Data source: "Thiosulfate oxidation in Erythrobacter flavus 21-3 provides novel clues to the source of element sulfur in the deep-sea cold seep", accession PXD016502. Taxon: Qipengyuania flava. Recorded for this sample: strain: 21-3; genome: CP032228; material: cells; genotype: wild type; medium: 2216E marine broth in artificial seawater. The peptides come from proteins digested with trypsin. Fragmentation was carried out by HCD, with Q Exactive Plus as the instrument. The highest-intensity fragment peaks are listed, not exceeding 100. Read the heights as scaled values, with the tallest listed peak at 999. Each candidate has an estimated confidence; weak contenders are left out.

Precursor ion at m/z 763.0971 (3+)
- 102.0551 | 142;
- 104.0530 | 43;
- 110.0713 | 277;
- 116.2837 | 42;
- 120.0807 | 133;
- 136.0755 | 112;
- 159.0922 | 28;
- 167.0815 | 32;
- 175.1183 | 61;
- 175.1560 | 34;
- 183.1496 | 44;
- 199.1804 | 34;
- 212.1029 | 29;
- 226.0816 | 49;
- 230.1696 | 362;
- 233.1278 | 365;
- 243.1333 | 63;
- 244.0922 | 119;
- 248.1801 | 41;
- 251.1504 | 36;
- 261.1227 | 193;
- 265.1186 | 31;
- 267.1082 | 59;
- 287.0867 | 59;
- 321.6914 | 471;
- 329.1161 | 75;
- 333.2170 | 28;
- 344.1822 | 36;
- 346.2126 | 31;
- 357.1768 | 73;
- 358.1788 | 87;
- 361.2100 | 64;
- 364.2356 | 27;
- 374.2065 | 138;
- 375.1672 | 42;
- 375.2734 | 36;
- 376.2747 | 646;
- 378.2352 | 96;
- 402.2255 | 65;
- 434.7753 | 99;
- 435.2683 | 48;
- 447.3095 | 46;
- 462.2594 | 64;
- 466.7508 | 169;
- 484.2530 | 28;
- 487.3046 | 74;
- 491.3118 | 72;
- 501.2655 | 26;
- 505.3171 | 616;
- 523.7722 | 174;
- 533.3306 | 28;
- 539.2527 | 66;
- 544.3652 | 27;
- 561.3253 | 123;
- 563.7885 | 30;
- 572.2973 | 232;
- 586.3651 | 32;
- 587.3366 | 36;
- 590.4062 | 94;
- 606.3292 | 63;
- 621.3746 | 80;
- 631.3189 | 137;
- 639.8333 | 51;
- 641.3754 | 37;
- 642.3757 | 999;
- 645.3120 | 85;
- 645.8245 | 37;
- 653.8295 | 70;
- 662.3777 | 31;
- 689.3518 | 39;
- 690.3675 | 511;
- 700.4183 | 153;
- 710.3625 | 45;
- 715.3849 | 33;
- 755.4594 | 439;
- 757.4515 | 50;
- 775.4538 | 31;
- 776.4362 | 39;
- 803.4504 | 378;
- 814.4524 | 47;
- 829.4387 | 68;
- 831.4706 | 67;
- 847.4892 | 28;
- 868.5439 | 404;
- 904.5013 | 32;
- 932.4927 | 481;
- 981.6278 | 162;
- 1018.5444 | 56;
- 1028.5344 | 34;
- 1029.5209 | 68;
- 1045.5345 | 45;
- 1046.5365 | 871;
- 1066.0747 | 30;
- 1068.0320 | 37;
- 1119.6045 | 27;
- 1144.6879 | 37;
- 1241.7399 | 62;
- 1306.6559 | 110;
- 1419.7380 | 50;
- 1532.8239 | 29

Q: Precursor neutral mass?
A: It is 2286.269 Da, since (m/z − 1.00728) × 3 gives that value.

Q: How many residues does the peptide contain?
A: The peptide has 15 residues.

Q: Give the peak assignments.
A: y1 (376.2747), y2 (505.3171), y3 (642.3757), y3(2+) (321.6914), y4 (755.4594), y4(2+) (378.2352), y5 (868.5439), y5(2+) (434.7753), y6 (981.6278), y6(2+) (491.3118), y7 (1144.6879), y8 (1241.7399), y8(2+) (621.3746), b1 (361.2100), b2 (462.2594), b3 (561.3253), b4 (690.3675), b5 (803.4504), b6 (932.4927), b7 (1046.5365), b9 (1306.6559), b10 (1419.7380), b11 (1532.8239), y2-H2O (487.3046), y13-H2O(2+) (904.5013), b7-H2O (1028.5344), a1 (333.2170), a3 (533.3306), a4 (662.3777), a5 (775.4538), a7 (1018.5444), int(NP) (212.1029), int(EN-H2O) (226.0816), int(PY-CO) (233.1278), int(EL) (243.1333), int(EN) (244.0922), int(IH) (251.1504), int(PY) (261.1227), int(HE) (267.1082), int(LEN) (357.1768), int(LIH) (364.2356), int(PYI) (374.2065), int(NPY) (375.1672), imm E (102.0551), imm M (104.0530), imm H (110.0713), imm Y (136.0755), tag ion (230.1696)

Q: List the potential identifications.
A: (tmt)-MTVELENPYILIHEK(tmt), high

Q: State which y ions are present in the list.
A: y1, y2, y3, y4, y5, y6, y7 and y8.

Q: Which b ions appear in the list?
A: b1, b2, b3, b4, b5, b6, b7, b9, b10 and b11.

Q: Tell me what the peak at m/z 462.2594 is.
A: m/z 462.2594 is assigned as b2, that is, the first 2 residues (MT), charge 1+.

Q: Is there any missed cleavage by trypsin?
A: No.